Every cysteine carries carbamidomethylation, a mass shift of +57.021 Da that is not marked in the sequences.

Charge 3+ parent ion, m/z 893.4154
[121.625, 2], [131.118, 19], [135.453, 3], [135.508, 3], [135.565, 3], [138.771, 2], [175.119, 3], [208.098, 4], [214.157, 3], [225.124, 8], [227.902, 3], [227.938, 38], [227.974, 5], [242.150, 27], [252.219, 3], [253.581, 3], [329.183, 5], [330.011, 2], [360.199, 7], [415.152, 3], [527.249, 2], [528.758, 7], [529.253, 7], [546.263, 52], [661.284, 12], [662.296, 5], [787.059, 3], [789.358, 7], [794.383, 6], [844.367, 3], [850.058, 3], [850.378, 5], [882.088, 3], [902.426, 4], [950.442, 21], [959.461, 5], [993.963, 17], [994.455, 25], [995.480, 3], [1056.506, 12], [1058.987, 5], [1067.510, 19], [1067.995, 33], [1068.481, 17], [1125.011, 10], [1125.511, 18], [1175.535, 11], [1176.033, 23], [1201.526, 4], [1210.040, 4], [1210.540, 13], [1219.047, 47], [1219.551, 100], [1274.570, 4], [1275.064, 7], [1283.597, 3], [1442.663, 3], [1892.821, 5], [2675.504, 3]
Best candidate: LQSTDFSPSERETGSPGLQN(+0.98)GEGQR
How sure: 0.99
Formula: C109H172N34O45
Theoretical neutral mass: 2677.2216 Da
Share of listed intensity explained: 67%
Backbone bonds with an ion: 14 of 24
Order taken from the database: L1-Q2, P8-S15, G21-E22, G23-Q24
Fragment matches: 1219.551 [y23++ isotope], 546.263 [y5+], 1219.047 [y23++], 242.150 [b2+], 1176.033 [y22++ isotope], 950.442 [y18++], 1067.510 [y20++], 1125.511 [y21++ isotope], 993.963 [y19++], 1210.540 [y23-NH3++], 661.284 [y6+], 1056.506 [y10+], 1175.535 [y22++], 1125.011 [y21++], 225.124 [b2-NH3+], 1275.064 [y24-NH3++ isotope], 360.199 [y3+], 528.758 [y10++], 789.358 [y7+], 1058.987 [y20-NH3++], 959.461 [y9+], 329.183 [b3+], 1210.040 [y23-H2O++], 1274.570 [y24-NH3++], 902.426 [y8+], 1283.597 [y13-H2O+], 214.157 [a2+], 175.119 [y1+], 527.249 [b5-H2O+]

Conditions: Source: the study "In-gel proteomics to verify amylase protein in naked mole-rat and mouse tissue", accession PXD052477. Organisms in this study: Mus musculus and Heterocephalus glaber. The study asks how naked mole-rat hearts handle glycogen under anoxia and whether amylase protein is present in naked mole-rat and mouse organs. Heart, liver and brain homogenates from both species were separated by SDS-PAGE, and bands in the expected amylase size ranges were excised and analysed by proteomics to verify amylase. Recorded for this sample: extract: in-gel tryptic digest. Enzymatic digestion was performed using trypsin. Data were collected with HCD fragmentation on Orbitrap Exploris 480.